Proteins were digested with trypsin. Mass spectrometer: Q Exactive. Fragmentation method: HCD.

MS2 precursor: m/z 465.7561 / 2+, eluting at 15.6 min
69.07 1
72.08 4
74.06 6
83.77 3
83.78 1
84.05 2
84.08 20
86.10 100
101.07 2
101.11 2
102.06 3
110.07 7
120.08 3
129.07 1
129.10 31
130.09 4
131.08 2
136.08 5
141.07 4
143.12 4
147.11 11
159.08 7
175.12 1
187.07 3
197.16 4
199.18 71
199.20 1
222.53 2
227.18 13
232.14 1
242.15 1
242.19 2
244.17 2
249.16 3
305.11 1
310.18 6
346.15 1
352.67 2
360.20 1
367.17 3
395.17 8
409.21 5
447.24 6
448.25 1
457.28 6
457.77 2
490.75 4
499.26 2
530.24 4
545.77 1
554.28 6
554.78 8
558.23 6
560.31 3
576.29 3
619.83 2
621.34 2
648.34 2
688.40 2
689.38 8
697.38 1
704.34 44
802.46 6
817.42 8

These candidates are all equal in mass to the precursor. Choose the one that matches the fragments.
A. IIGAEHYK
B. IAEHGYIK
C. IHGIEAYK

The peptide is IIGAEHYK (A).

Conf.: high, 99%
What each peak is: imm E-H2O = 84.05, imm K-NH3 = 84.08, imm L/I = 86.10, internal GA-CO = 101.07, imm K = 101.11, imm E = 102.06, imm H = 110.07, internal GA = 129.07, y1-H2O = 129.10, y1-NH3 = 130.09, imm Y = 136.08, y1 = 147.11, a2 = 199.18, b2 = 227.18, internal IGA = 242.15, y2 = 310.18, y6++ = 352.67, internal GAEH = 395.17, y7++ = 409.21, y3 = 447.24, y4 = 576.29, b6 = 621.34, y6 = 704.34, y7 = 817.42